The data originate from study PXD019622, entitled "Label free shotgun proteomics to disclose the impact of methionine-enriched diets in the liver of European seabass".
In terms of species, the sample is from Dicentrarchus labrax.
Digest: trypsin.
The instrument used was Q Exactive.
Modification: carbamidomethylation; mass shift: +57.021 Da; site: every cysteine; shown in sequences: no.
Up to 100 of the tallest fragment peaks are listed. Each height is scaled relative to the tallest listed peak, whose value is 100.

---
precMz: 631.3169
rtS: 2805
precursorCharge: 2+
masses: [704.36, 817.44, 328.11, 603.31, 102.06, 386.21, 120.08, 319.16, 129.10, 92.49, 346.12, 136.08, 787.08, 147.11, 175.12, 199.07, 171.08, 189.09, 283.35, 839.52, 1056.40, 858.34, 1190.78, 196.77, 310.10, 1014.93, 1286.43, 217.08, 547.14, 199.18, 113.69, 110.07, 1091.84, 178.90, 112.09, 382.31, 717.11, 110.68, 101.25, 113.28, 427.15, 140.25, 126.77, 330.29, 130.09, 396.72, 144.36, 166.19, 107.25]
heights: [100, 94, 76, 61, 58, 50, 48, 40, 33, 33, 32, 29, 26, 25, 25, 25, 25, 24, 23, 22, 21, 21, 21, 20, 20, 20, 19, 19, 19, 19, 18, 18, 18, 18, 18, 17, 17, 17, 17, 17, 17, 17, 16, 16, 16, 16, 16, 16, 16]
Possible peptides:
  ESEVLTGNLGDK 99%
Mods: none
Molecular formula: C52H88N14O22
Share of listed intensity explained: 44%
Bond coverage: 7 of 11
Taxon: Dicentrarchus labrax
Precursor neutral mass: 1260.619 Da
Order not fixed by the main ion series: E1-S2, G7-L9, G10-D11
Fragment ions:
m/z 102.06: a1
m/z 129.10: y1-H2O
m/z 130.09: y1-NH3
m/z 147.11: y1
m/z 189.09: a2
m/z 199.07: b2-H2O
m/z 217.08: b2
m/z 319.16: y3
m/z 328.11: b3-H2O
m/z 346.12: b3
m/z 603.31: y6
m/z 704.36: y7
m/z 817.44: y8